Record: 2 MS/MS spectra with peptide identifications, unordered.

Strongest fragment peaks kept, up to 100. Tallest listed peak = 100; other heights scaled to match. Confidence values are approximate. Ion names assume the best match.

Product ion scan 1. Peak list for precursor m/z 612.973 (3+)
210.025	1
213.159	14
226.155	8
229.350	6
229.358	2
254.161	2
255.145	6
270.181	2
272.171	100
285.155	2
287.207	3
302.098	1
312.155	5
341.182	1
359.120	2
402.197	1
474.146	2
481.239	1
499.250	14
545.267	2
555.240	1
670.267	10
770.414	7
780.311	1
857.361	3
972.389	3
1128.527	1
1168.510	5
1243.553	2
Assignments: b2 (213.159), int PK (226.155), y2-18 (254.161), y2-17 (255.145), b3 (270.181), y2 (272.171), int VGQ (285.155), int GED (302.098), int PVD (312.155), int DPK (341.182), int DGGE (359.120), int KSAD (402.197), int PKSAD (499.250), y5 (545.267), int PVDGGE (555.240), y7 (770.414), y11 (1128.527), y12 (1243.553)
Proposed sequence: LVGQPVDGGEDPKSADPR, probability 0.90
Theoretical neutral mass: 1835.9014 Da | Intensity explained: 82% | Cleavage: one end was not made by the enzyme | Residues whose order the peaks leave open: L1-V2, Q4-V6, G8-D11, P12-K13, S14-D16, P17-R18

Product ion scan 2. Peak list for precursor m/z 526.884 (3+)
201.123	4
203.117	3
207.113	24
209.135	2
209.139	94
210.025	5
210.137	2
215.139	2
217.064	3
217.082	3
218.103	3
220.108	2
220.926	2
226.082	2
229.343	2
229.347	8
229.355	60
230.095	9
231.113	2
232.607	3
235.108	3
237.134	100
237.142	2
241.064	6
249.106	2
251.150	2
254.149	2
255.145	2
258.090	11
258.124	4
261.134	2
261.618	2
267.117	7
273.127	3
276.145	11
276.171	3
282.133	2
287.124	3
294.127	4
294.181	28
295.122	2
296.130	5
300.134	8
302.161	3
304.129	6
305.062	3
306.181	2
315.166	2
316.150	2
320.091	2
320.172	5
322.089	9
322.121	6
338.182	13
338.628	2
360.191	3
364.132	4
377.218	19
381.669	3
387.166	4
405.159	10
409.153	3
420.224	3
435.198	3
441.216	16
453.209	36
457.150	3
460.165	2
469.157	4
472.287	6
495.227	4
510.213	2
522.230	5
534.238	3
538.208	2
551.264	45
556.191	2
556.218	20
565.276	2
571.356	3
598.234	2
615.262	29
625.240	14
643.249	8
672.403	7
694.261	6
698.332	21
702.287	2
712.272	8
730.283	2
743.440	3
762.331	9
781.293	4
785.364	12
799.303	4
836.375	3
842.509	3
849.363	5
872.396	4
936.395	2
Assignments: int VT (201.123), int SF-28 (207.113), a2 (209.139), int TD (217.082), b4-18^2 (218.103), int SF (235.108), b2 (237.134), int FK (276.171), int VTD (316.150), int TDC (320.091), b3-18 (320.172), b3 (338.182), y6^2 (381.669), b4-18 (435.198), b4 (453.209), int SFCM (469.157), y4-17 (495.227), b5-18 (538.208), b5 (556.218), y5-17 (598.234), y5 (615.262), b6-18 (625.240), b6 (643.249), a7 (702.287), b7-18 (712.272), b7 (730.283), y6 (762.331), b8-18 (799.303), y7 (849.363), y8 (936.395)
Proposed sequence: HVTDCSSSFCMFKS, probability 0.90

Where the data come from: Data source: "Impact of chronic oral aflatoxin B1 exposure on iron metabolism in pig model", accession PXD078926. Sample from Sus scrofa domesticus. Recorded for this sample: extract: excised 1D gel band, in-gel trypsin digest. The protease here was trypsin. Instrument used: Orbitrap Exploris 240.